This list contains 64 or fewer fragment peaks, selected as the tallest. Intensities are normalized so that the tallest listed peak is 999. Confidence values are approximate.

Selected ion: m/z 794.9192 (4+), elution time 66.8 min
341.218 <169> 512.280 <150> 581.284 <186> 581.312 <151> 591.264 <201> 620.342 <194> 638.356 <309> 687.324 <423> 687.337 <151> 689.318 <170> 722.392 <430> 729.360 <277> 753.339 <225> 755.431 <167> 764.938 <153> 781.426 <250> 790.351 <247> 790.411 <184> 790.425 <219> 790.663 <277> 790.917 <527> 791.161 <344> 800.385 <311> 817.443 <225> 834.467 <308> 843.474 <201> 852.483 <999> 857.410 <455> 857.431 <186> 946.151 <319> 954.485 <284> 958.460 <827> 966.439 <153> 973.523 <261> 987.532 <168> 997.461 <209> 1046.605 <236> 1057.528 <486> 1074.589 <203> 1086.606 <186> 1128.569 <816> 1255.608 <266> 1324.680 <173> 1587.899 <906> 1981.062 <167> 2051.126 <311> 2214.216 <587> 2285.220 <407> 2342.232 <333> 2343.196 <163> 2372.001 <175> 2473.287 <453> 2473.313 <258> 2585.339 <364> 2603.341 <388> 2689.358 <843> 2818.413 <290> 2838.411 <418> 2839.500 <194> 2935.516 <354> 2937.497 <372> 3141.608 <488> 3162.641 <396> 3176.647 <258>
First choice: QLVFSEMGAYATHNVSNIKLENNSIIVGK
Est. probability: 0.90
Other contenders: none found
Modifications: none; Monoisotopic mass: 3175.6336 Da; Precursor error: +4.4 ppm; Backbone bonds with an ion: 11 of 28; Protein: Uncharacterized protein (D1632_15940, A0A3M7LA08); Protein's organism: Chryseobacterium nematophagum; Neutral mass: 3175.648 Da; Stretches of unproven order: Q1-L2, S5-E6, A11-V15, S16-K19, E21-K29
Annotated peaks:
mz,ion
973.523,y9
1086.606,y10
764.938,y14^2
2051.126,y19
2214.216,y20
2285.220,y21
2342.232,y22
781.426,y22^3
2473.287,y23
2689.358,y25
946.151,y26^3
2935.516,y27
341.218,b3
2585.339,y24-NH3
2818.413,y26-H2O
687.337,b6-NH3
790.411,p-H2O^4
790.663,p-NH3^4
3176.647,p
790.917,p-NH3^4 M+1

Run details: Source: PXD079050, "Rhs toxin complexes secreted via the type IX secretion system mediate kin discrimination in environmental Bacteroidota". Sample origin: Chryseobacterium nematophagum. Sample conditions: material: culture supernatant (secreted proteins); genotype: wild type; time: overnight culture; extract: TCA precipitation. The proteins underwent trypsin digestion. Data acquired on timsTOF HT.